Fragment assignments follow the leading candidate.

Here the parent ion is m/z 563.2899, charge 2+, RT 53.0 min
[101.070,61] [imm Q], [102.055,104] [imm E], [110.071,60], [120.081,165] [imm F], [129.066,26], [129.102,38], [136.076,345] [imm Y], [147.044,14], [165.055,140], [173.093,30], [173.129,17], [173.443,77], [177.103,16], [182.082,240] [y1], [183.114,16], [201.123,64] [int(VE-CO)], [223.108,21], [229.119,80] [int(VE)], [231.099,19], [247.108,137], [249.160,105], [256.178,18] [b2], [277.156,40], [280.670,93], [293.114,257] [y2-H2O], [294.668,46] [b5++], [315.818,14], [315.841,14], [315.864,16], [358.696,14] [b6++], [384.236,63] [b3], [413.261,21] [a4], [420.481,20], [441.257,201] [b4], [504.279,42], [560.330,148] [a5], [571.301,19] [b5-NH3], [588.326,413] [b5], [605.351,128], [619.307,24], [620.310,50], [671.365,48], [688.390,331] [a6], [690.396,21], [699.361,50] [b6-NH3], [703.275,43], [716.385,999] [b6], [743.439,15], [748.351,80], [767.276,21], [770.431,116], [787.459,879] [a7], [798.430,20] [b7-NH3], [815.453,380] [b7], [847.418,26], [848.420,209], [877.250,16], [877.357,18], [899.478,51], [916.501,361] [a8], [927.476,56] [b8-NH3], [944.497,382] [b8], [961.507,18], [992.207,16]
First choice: RVQGFQVEY
Match probability: 99%
Modifications: none | Precursor error: +3.4 ppm | Matched intensity: 76% | Cleavages seen: 7 of 8 | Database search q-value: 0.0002 | Protein's organism: Homo sapiens | Order not fixed by the main ion series: R1-V2

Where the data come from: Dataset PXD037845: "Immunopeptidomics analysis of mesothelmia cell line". The sample derives from Homo sapiens. Which protease was used? None; the peptides were measured undigested. Acquired on Orbitrap Fusion.